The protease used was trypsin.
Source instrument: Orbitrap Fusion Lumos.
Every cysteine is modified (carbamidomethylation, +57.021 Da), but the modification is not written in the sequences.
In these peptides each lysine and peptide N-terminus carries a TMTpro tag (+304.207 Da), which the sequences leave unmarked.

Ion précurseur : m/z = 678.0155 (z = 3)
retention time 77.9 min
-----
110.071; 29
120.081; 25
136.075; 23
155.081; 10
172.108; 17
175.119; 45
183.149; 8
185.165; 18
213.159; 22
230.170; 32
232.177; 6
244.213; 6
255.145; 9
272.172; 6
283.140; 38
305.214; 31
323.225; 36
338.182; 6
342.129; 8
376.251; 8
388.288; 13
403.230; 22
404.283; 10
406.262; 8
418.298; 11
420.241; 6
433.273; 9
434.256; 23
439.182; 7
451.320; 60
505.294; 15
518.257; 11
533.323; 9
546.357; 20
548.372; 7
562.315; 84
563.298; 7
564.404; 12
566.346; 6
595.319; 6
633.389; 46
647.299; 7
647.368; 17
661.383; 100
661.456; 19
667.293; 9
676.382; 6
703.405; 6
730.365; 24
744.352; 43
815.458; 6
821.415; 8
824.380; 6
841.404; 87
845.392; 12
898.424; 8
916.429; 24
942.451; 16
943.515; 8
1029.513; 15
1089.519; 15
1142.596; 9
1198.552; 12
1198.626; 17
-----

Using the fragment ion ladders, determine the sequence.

The neutral mass calculated from the precursor m/z 678.0155 and charge 3+ is 2031.025 Da.

y ladder (C-terminus first), start = water + proton (19.018):
y1 175.119: +156.101 = R
y3 403.230: +228.111 = tentatively D + L/I, or E + V, or M + P, order unknown
y4 518.257: +115.027 = D
y5 647.299: +129.042 = E
y6 744.352: +97.053 = P
y7 841.404: +97.052 = P
y8 942.451: +101.047 = T
y9 1089.519: +147.068 = F
From the end of the y ladder to the whole peptide (MH+): 942.51 = a stretch of undetermined residues

With a proton (1.007) as the starting point, the b ladder from the N-terminus reads:
b1 434.256: +433.249 = E with the terminal +304.21
b2 505.294: +71.038 = A
b3 562.315: +57.021 = G
b4 661.383: +99.068 = V
b6 815.458: +154.075 = tentatively G + P, order unknown
b7 943.515: +128.057 = Q

Result: EAGV{154.075}QFTPPED{228.111}R, incomplete where a mass is shown.

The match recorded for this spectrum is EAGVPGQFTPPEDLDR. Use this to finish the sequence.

154.075: PG, 154.074 by calculation
228.111: LD, 228.111 by calculation
Whole peptide: calculated 2031.023 Da, measured 2031.025.

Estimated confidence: 99%
Peak annotations: [(120.081, "imm. F"), (155.081, "internal PG"), (175.119, "y1"), (283.140, "internal PGQ"), (305.214, "whole tag"), (342.129, "internal PED"), (403.230, "y3"), (406.262, "a1"), (434.256, "b1"), (439.182, "internal PPED"), (505.294, "b2"), (518.257, "y4"), (562.315, "b3"), (633.389, "a4"), (647.299, "y5"), (661.383, "b4"), (667.293, "internal PPEDLD"), (744.352, "y6"), (815.458, "b6"), (824.380, "y7-NH3"), (841.404, "y7"), (942.451, "y8"), (943.515, "b7"), (1089.519, "y9")]